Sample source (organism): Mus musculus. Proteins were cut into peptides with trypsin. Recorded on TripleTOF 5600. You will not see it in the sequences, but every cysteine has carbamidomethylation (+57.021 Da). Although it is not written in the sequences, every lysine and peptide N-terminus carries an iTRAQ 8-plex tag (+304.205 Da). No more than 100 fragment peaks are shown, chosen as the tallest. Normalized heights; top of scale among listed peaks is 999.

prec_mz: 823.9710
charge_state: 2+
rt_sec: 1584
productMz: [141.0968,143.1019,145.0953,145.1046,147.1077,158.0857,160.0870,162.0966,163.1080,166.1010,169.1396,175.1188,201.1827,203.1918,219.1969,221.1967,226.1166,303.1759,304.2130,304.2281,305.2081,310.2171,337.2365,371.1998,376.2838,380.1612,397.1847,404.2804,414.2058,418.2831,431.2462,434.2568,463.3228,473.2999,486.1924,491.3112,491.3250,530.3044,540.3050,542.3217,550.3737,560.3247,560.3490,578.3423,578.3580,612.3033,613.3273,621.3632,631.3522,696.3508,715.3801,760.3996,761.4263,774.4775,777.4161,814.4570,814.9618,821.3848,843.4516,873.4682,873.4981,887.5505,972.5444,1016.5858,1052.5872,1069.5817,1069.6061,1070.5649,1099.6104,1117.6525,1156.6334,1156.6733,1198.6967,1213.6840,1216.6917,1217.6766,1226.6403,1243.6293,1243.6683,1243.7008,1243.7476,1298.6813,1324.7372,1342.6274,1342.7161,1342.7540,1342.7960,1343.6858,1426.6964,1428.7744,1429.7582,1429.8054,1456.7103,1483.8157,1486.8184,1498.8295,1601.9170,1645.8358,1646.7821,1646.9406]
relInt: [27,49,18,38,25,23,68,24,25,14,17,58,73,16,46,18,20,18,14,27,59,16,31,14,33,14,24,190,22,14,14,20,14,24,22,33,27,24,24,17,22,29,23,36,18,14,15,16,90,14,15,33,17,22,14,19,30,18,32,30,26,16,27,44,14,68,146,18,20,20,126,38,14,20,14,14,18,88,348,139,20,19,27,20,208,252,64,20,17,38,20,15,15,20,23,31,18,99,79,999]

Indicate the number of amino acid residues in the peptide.
The peptide is 12 residues long.

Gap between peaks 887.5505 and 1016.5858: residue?
They sit 129.0353 apart, and that matches glutamate (E) (residue mass 129.0426).

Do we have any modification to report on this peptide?
No, none to report.

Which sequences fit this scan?
VSSPVLETVQQR
Match confidence: 99%

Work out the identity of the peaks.
  175.12 y1
  303.18 y2
  376.28 a1
  404.28 b1
  414.21 y3-NH3
  463.32 a2
  473.30 b2-H2O
  491.31 b2
  530.30 y4
  540.31 int(PVLET)
  560.32 b3-H2O
  578.34 b3
  613.33 y11-H2O(2+)
  631.35 y5
  760.40 y6
  774.48 b5
  814.96 precursor-H2O(2+)
  873.47 y7
  887.55 b6
  972.54 y8
  1016.59 b7
  1052.59 y9-NH3
  1069.61 y9
  1099.61 b8-H2O
  1117.65 b8
  1156.63 y10
  1198.70 b9-H2O
  1216.69 b9
  1226.64 y11-NH3
  1243.67 y11
  1646.94 precursor

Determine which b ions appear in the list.
b1, b2, b3, b5, b6, b7, b8 and b9.

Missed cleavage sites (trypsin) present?
No site was missed.